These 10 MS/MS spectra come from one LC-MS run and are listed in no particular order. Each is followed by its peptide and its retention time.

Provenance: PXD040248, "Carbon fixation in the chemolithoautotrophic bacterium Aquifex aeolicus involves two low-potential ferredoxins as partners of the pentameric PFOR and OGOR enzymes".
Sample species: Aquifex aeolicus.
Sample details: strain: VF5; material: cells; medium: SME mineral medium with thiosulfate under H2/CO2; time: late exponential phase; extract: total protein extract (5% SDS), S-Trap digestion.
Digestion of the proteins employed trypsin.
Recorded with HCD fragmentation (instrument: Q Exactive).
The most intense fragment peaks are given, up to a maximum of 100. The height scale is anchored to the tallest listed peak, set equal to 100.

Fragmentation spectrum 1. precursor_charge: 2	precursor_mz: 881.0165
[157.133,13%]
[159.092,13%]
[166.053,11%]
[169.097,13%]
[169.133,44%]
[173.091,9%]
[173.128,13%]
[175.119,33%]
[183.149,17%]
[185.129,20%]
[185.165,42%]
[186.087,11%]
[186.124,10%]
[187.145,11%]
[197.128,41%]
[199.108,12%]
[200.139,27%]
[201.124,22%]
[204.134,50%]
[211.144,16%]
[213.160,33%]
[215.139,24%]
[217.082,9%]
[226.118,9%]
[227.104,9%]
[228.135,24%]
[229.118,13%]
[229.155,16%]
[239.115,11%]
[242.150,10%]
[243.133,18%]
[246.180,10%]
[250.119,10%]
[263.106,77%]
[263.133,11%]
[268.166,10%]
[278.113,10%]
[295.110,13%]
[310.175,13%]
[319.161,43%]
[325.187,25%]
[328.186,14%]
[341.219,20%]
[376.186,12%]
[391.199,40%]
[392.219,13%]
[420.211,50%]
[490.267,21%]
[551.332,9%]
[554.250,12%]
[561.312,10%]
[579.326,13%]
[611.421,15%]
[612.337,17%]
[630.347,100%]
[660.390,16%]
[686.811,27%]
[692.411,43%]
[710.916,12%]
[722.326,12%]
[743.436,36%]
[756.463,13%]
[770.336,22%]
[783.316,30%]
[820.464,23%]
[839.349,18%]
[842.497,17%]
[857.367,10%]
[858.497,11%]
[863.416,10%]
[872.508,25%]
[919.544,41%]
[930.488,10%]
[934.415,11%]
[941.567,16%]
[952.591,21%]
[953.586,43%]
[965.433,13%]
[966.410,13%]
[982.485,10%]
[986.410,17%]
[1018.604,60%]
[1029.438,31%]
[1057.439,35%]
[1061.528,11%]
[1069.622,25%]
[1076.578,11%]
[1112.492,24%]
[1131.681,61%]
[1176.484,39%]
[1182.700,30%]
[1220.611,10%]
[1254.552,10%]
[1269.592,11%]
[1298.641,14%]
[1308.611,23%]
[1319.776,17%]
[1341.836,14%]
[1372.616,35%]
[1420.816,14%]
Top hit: NLLTHLQVVLPITN(deam)GK
Estimated confidence: firm
Ions assigned: 186.12 [y2-H2O], 200.14 [a2], 204.13 [y2], 228.14 [b2], 319.16 [y3], 341.22 [b3], 420.21 [y4], 551.33 [a5], 561.31 [b5-H2O], 579.33 [b5], 612.34 [y6-H2O], 630.35 [y6], 660.39 [y12^2], 692.41 [b6], 710.92 [y13^2], 743.44 [y7], 820.46 [b7], 842.50 [y8], 872.51 [precursor-NH3^2], 919.54 [b8], 941.57 [y9], 1018.60 [b9], 1069.62 [y10], 1131.68 [b10], 1182.70 [y11], 1319.78 [y12], 1341.84 [b12], 1420.82 [y13]
Eluted at 131.6 min

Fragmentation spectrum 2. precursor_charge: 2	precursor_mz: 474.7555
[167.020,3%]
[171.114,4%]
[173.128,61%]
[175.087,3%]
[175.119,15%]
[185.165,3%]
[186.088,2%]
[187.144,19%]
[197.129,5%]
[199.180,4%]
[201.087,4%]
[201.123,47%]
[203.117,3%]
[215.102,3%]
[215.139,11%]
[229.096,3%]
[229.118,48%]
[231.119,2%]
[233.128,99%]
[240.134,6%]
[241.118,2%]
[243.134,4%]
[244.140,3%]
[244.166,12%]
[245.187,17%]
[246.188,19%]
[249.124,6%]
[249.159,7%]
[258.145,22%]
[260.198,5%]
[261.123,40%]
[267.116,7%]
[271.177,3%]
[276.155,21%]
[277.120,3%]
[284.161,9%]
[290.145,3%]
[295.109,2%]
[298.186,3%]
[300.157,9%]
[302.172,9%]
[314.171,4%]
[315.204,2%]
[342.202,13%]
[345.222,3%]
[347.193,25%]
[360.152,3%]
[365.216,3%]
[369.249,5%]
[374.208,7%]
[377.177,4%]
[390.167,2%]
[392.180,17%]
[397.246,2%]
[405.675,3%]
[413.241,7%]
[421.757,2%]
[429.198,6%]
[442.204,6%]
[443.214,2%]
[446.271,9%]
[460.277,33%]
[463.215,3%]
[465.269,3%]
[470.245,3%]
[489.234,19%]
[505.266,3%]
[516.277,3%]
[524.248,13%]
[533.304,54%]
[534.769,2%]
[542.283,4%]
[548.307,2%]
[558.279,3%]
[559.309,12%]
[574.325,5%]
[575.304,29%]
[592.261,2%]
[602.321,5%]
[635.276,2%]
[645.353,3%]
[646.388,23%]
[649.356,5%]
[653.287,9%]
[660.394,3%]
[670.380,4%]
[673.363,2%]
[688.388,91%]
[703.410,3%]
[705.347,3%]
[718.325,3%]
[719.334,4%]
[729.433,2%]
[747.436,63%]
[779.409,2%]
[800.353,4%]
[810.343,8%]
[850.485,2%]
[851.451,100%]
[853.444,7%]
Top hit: PYLDLAEK
Estimated confidence: firm
Ions assigned: 201.09 [int(AE)], 201.12 [int(LD-CO)], 229.12 [int(LD)], 233.13 [a2], 258.15 [y2-H2O], 261.12 [b2], 276.16 [y2], 300.16 [int(DLA)], 314.17 [int(LAE)], 342.20 [int(LDL)], 347.19 [y3], 374.21 [b3], 392.18 [int(YLD)], 413.24 [int(LDLA)], 429.20 [int(DLAE)], 460.28 [y4], 489.23 [b4], 505.27 [int(YLDL)], 558.28 [y5-NH3], 574.33 [a5], 575.30 [y5], 602.32 [b5], 670.38 [y6-H2O], 688.39 [y6], 851.45 [y7]
Eluted at 70.5 min

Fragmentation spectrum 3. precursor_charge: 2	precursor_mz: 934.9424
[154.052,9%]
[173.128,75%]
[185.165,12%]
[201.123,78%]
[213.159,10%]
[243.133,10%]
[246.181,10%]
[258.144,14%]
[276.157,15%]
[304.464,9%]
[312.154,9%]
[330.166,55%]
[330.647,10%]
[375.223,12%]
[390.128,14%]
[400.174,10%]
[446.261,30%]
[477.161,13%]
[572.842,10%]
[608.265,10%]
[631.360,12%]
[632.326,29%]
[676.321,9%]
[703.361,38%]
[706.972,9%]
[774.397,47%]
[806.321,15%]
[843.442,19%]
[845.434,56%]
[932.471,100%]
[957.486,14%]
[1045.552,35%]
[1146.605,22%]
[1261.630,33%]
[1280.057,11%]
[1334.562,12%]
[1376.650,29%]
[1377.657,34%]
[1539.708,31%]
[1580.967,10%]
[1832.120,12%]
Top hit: SLEYDDTLSAAAGEAVEK
Estimated confidence: firm
Ions assigned: 173.13 [a2], 201.12 [b2], 243.13 [int(LE)], 258.14 [y2-H2O], 276.16 [y2], 312.15 [b3-H2O], 330.17 [b3], 375.22 [y3], 446.26 [y4], 608.27 [b5], 632.33 [y6], 703.36 [y7], 774.40 [y8], 806.32 [b7-H2O], 845.43 [y9], 932.47 [y10], 1045.55 [y11], 1146.61 [y12], 1261.63 [y13], 1376.65 [y14], 1377.66 [y14 iso1], 1539.71 [y15]
Eluted at 111.0 min

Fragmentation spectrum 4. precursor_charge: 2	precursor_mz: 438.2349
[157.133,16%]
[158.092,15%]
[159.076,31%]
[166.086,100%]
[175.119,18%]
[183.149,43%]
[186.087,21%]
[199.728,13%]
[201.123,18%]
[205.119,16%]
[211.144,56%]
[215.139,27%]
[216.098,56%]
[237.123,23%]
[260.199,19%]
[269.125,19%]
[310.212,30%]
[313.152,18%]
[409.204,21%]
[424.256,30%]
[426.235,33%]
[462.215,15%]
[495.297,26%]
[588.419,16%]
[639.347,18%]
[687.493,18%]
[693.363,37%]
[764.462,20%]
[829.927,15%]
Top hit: TNPLVNAF
Estimated confidence: firm
Ions assigned: 166.09 [y1], 216.10 [b2], 237.12 [y2], 310.21 [int(PLV)], 313.15 [b3], 424.26 [int(NPLV)], 426.24 [b4], 639.35 [b6], 693.36 [b7-NH3]
Eluted at 112.2 min

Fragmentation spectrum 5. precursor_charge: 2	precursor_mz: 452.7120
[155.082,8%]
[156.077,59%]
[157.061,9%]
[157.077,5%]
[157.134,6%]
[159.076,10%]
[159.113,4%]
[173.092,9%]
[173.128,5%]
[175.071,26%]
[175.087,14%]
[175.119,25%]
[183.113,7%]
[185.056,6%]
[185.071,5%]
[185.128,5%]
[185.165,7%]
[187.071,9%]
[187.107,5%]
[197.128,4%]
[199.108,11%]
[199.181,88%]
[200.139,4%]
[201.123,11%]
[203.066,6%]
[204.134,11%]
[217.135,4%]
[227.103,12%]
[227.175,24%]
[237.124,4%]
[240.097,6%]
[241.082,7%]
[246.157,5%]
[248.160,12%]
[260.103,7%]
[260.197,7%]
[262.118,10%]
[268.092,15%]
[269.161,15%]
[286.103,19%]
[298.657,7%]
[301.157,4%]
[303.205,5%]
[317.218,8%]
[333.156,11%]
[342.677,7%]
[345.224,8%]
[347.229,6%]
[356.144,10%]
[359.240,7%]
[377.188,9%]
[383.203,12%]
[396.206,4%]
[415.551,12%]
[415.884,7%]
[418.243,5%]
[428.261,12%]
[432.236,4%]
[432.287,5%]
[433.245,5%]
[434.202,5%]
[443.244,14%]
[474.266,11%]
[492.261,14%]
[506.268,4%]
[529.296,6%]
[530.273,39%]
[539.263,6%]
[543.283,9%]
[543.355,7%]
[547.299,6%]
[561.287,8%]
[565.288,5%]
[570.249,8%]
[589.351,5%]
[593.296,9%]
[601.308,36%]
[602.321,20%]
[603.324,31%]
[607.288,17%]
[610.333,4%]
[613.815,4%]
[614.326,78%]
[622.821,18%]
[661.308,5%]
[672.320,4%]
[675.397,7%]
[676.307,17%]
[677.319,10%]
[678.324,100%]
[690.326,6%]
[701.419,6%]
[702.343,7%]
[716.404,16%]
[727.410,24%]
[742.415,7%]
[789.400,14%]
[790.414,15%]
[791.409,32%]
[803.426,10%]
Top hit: DSTAFNIH
Estimated confidence: firm
Ions assigned: 156.08 [y1], 175.07 [a2], 185.06 [b2-H2O], 203.07 [b2], 269.16 [y2], 286.10 [b3-H2O], 301.16 [y5^2], 342.68 [y6-H2O^2], 383.20 [y3], 530.27 [y4], 601.31 [y5], 789.40 [y7]
Eluted at 54.7 min

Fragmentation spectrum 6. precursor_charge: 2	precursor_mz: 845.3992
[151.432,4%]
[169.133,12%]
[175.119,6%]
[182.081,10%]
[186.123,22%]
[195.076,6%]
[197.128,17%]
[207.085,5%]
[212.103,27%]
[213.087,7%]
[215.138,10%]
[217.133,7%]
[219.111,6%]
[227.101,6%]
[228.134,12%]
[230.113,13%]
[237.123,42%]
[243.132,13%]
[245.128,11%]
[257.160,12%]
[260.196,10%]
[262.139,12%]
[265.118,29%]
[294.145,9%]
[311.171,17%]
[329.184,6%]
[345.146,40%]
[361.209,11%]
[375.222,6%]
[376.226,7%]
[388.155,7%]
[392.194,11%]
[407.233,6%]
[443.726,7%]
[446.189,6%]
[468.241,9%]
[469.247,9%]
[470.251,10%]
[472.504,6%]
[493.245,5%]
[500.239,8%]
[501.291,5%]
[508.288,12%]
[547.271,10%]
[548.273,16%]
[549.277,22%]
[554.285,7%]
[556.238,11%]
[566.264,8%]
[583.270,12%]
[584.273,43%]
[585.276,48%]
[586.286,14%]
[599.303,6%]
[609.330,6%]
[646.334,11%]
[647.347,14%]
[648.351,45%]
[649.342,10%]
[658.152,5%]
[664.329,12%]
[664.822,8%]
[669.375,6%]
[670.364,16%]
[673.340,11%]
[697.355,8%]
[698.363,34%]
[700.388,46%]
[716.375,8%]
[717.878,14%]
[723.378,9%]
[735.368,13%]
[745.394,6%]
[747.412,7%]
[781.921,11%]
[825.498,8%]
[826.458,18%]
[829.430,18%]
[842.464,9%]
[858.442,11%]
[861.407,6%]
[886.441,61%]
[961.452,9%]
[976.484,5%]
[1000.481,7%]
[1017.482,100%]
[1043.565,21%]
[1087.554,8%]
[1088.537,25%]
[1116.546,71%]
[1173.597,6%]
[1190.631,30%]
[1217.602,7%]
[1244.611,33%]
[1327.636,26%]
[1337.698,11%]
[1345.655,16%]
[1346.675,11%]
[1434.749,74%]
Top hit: GVLHTTGGYMVQTYY
Estimated confidence: firm
Ions assigned: 182.08 [y1], 311.17 [int(VQT-H2O)], 329.18 [int(VQT)], 345.15 [y2], 407.23 [b4], 443.73 [b9^2], 446.19 [y3], 500.24 [b10-H2O^2], 508.29 [b5], 556.24 [y4-H2O], 609.33 [b6], 648.35 [b7-H2O], 664.33 [b13-H2O^2], 664.82 [b13-NH3^2], 673.34 [b13^2], 723.38 [b8], 858.44 [a9], 886.44 [b9], 1017.48 [b10], 1116.55 [b11], 1244.61 [b12], 1327.64 [b13-H2O], 1345.66 [b13]
Eluted at 114.6 min

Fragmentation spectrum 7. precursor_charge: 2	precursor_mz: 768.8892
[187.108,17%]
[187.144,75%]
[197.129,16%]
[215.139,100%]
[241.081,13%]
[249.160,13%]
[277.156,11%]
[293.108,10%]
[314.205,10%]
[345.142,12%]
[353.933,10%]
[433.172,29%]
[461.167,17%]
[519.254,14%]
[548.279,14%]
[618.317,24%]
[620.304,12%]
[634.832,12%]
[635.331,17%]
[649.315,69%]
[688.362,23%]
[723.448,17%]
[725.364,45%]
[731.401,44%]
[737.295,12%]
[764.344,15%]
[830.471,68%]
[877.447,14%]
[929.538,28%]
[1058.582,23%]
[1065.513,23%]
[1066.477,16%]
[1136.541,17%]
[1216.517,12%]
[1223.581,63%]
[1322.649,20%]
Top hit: TLVSASTLDPEFEK
Estimated confidence: good
Ions assigned: 187.11 [int(VS)], 187.14 [a2], 197.13 [b2-H2O], 215.14 [b2], 314.21 [b3], 649.32 [y5], 764.34 [y6], 877.45 [y7], 1065.51 [y9], 1136.54 [y10], 1223.58 [y11], 1322.65 [y12]
Eluted at 109.8 min

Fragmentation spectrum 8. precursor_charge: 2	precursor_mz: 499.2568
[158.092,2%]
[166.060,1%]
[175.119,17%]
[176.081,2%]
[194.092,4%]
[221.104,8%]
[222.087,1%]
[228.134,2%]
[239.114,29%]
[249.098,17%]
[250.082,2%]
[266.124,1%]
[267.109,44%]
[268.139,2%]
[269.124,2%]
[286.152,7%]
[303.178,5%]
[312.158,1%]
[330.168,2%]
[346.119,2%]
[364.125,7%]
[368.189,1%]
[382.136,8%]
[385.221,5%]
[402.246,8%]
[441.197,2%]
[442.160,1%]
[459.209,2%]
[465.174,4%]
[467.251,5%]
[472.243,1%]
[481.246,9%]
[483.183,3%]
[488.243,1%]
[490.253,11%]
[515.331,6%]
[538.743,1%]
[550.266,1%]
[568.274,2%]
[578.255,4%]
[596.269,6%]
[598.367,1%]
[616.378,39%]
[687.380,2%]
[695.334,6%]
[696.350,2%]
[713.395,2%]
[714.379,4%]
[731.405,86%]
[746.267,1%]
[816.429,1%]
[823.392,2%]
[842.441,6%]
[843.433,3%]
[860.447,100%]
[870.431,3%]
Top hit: HEDTIVQR
Estimated confidence: firm
Ions assigned: 158.09 [y1-NH3], 175.12 [y1], 228.13 [int(VQ)], 239.11 [a2], 249.10 [b2-H2O], 267.11 [b2], 286.15 [y2-NH3], 303.18 [y2], 312.16 [int(DTI-H2O)], 330.17 [int(DTI)], 364.13 [b3-H2O], 382.14 [b3], 385.22 [y3-NH3], 402.25 [y3], 459.21 [int(EDTI)], 465.17 [b4-H2O], 483.18 [b4], 490.25 [precursor-H2O^2], 515.33 [y4], 568.27 [a5], 578.26 [b5-H2O], 596.27 [b5], 598.37 [y5-H2O], 616.38 [y5], 695.33 [b6], 713.40 [y6-H2O], 714.38 [y6-NH3], 731.41 [y6], 823.39 [b7], 842.44 [y7-H2O], 860.45 [y7]
Eluted at 13.7 min

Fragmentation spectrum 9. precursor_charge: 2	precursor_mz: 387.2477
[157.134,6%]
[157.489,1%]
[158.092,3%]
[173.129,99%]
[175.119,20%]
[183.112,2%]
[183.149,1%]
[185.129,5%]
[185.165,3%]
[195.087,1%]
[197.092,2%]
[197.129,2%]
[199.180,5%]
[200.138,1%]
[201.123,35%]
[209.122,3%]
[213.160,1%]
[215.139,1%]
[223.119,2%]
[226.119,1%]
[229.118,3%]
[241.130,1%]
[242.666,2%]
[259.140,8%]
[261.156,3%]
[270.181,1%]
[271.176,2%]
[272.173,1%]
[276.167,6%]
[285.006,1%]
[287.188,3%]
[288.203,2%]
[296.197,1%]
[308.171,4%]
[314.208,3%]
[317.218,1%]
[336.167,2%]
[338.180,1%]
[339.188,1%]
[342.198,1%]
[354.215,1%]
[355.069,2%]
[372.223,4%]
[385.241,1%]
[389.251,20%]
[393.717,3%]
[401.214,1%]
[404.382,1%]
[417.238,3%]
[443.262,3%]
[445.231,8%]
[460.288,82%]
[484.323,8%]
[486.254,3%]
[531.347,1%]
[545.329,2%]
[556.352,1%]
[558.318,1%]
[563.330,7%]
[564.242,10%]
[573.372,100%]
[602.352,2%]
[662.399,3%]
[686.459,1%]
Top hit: SLIALTR
Estimated confidence: firm
Ions assigned: 157.13 [int(IA-CO)], 158.09 [y1-NH3], 173.13 [a2], 175.12 [y1], 183.11 [b2-H2O], 185.13 [int(IA)], 197.13 [int(LT-H2O)], 201.12 [b2], 215.14 [int(LT)], 259.14 [y2-NH3], 276.17 [y2], 287.19 [y5^2], 296.20 [b3-H2O], 314.21 [b3], 372.22 [y3-NH3], 385.24 [b4], 389.25 [y3], 443.26 [y4-NH3], 460.29 [y4], 573.37 [y5], 686.46 [y6]
Eluted at 68.2 min

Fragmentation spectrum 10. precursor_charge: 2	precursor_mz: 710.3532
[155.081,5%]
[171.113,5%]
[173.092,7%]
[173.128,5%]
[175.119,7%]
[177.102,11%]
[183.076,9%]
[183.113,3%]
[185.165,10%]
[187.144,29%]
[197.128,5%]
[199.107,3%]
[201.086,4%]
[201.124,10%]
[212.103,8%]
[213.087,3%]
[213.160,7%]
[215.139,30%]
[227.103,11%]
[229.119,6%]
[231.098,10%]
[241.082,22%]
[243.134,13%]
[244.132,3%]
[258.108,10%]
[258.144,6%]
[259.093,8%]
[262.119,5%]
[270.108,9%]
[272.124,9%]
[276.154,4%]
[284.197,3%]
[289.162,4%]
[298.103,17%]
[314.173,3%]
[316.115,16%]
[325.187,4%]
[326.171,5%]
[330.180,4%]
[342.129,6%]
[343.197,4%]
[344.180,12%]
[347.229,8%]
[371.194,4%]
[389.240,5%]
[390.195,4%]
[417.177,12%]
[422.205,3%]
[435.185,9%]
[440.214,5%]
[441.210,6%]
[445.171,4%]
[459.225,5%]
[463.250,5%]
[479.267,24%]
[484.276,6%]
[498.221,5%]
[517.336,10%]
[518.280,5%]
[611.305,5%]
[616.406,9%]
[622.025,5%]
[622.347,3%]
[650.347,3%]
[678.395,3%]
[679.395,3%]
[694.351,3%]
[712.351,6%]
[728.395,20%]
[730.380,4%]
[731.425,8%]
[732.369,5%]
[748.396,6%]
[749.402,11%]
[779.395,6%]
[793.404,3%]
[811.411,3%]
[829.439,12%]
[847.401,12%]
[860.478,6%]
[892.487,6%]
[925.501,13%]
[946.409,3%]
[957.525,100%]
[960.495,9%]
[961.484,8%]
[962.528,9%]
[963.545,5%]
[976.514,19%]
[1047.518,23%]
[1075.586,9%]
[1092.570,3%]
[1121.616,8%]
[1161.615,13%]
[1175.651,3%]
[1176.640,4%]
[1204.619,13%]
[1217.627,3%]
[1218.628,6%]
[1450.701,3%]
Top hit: EEGFPEDVGITVK
Estimated confidence: firm
Ions assigned: 231.10 [a2], 241.08 [b2-H2O], 259.09 [b2], 272.12 [int(DVG)], 298.10 [b3-H2O], 316.12 [b3], 342.13 [int(PED)], 347.23 [y3], 445.17 [b4-H2O], 479.27 [y9^2], 498.22 [int(PEDVG)], 517.34 [y5], 611.31 [int(PEDVGI)], 616.41 [y6], 731.43 [y7], 860.48 [y8], 957.53 [y9], 1161.62 [y11]
Eluted at 111.4 min